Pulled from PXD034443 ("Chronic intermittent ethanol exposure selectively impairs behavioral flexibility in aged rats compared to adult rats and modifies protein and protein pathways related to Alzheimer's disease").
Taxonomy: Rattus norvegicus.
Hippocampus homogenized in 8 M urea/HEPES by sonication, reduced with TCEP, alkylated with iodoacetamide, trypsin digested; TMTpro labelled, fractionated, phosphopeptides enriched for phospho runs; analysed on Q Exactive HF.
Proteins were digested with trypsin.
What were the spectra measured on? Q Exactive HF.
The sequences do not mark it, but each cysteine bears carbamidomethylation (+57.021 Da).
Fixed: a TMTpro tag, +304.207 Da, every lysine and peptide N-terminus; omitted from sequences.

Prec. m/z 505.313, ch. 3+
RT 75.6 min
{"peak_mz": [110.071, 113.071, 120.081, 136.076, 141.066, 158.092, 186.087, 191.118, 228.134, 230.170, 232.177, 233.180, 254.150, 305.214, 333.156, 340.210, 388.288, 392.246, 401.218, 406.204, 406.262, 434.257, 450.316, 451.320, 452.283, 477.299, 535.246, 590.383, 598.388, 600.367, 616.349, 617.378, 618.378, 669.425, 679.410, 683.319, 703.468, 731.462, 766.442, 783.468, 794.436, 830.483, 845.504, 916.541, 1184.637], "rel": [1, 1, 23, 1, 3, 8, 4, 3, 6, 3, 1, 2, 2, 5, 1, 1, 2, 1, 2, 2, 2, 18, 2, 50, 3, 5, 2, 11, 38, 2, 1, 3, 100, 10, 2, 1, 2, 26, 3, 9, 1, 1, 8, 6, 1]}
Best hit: EALINAFK
How sure: 0.99
Mods: only the fixed ones; Elemental formula: C58[13C]14H118N12[15N]4O18; Theoretical neutral mass: 1512.9161 Da; Bond coverage: 6 of 7; Taxon: Rattus norvegicus; Observed mass: 1512.917 Da; Order taken from the database: A2-L3
Peak labels: immonium F = 120.081, int NA-CO = 158.092, int NA = 186.087, int IN = 228.134, cleaved tag = 305.214, int NAF = 333.156, a1+ = 406.262, b1+ = 434.257, y1+ = 451.320, a2+ = 477.299, a3+ = 590.383, y2+ = 598.388, b3-H2O+ = 600.367, b3+ = 618.378, y3+ = 669.425, a4+ = 703.468, b4+ = 731.462, y4-NH3+ = 766.442, y4+ = 783.468, b5+ = 845.504, b6+ = 916.541